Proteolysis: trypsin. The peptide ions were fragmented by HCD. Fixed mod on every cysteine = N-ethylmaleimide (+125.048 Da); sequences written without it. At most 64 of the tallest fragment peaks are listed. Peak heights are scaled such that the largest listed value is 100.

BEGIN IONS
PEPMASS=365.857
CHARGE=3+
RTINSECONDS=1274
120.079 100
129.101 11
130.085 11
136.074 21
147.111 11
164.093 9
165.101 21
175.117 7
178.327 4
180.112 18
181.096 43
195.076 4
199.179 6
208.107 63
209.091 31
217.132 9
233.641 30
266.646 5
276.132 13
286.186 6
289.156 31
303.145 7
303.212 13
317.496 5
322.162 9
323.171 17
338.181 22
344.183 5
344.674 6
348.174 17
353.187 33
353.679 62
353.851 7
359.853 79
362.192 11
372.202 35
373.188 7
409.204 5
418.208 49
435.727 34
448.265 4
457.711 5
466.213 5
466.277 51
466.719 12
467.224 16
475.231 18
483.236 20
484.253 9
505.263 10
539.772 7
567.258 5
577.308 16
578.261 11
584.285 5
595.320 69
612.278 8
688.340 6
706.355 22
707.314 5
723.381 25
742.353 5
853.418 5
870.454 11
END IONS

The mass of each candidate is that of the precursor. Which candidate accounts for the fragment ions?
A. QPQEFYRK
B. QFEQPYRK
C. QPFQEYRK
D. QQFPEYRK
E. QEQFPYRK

C, peptide QPFQEYRK.

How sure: secure
What each peak is:
y1 147.111
y2 303.212
y3 466.277
y3(2+) 233.641
y4 595.320
y5 723.381
y5(2+) 362.192
y6 870.454
y6(2+) 435.727
y7(2+) 484.253
y7(3+) 323.171
b3 373.188
b7(2+) 475.231
y1-H2O 129.101
y1-NH3 130.085
y2-NH3 286.186
y3-H2O 448.265
y4-H2O 577.308
y4-H2O(2+) 289.156
y5-NH3 706.355
y5-H2O(2+) 353.187
y5-NH3(2+) 353.679
y6-NH3 853.418
b2-H2O 208.107
b2-NH3 209.091
b4-H2O 483.236
b5-H2O 612.278
b7-NH3(2+) 466.719
precursor-H2O(3+) 359.853
internal-FQ 276.132
imm F 120.079
imm Y 136.074